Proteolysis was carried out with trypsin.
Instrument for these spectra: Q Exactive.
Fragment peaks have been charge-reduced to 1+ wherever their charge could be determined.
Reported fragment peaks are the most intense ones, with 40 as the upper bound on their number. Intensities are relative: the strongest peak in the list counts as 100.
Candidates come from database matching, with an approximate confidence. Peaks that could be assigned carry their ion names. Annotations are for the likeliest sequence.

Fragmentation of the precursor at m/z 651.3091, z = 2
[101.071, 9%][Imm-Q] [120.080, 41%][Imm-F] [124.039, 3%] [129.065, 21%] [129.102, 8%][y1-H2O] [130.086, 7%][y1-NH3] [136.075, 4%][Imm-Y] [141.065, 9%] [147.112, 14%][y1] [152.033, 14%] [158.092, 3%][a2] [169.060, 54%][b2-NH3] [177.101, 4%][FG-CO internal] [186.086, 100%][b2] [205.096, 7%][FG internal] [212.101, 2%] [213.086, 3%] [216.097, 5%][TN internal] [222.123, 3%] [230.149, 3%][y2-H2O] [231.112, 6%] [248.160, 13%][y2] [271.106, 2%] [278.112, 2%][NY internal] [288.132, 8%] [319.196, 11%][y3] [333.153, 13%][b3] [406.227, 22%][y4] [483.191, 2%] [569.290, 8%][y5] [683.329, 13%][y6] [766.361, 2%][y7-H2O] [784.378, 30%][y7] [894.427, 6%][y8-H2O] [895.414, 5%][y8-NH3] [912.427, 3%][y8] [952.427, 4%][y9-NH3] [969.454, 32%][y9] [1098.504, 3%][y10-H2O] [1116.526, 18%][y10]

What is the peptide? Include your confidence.
GQFGQTNYSATK (99%)

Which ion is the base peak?
The ion observed at m/z 186.086 is b2. It represents the first 2 residues (GQ), charge 1+.

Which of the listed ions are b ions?
b2 and b3.

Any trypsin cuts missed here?
Zero missed sites.